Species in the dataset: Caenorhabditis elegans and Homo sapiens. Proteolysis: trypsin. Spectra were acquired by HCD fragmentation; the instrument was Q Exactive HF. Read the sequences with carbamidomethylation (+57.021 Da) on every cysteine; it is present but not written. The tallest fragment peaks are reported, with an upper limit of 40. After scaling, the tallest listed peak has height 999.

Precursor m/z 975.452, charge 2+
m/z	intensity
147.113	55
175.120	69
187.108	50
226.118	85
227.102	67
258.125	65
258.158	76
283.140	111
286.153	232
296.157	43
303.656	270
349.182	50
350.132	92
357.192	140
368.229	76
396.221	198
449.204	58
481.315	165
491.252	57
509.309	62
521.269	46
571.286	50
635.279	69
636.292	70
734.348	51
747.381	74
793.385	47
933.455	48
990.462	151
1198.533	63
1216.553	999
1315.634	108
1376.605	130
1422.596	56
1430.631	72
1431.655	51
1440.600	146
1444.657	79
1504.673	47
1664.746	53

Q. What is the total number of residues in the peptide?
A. 19 residues.

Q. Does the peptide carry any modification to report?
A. None.

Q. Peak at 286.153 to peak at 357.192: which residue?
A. Difference 71.039, in line with alanine (A) (residue mass 71.037).

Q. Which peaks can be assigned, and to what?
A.
175.12  y(1) +R
349.18  y(3) +SS
491.25  y(5) +AA
933.46  y(10)
990.46  y(11) +G
1216.55  y(13) +PE
1315.63  y(14) +V
1430.63  y(15) +D
1664.75  y(17) +AY
286.15  b(2) +VW
357.19  b(3) +A
635.28  b(5) +YD
734.35  b(6) +V
1198.53  y(13)-H2O
258.16  a(2)
227.10  PE internal
258.13  WA internal
350.13  AYD internal
449.20  AYDV internal

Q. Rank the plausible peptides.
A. {"VWAYDVPEGGQAGEAASSR": 0.99}

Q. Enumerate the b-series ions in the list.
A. b2, b3, b5 and b6.